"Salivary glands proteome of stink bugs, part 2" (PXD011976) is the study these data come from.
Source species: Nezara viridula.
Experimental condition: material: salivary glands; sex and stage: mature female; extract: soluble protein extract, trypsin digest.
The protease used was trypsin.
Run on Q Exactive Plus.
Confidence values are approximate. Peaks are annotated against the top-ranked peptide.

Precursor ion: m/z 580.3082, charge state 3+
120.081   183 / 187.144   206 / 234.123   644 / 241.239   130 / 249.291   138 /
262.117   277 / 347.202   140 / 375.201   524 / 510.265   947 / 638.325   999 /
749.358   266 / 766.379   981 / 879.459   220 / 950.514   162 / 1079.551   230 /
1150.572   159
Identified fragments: y3 +TAR (347.20), y4 +Y (510.27), y5 +Q (638.33), y6 +Q (766.38), y7 +L (879.46), y8 +A (950.51), y9 +E (1079.55), y10 +A (1150.57), b2 +NF (262.12), b3 +I (375.20), y6-NH3 (749.36), a2 (234.12), F immonium (120.08)
First choice: NFITIAEALQQYTAR (0.99)
Modifications: none; Precursor error: -1.3 ppm; Matched intensity: 92%; Bond coverage: 10 of 14; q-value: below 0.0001; Source protein: Cysteine--tRNA ligase, cytoplasmic (NEZAVI_LOCUS5344, A0A9P0EEG4); Observed mass: 1737.903 Da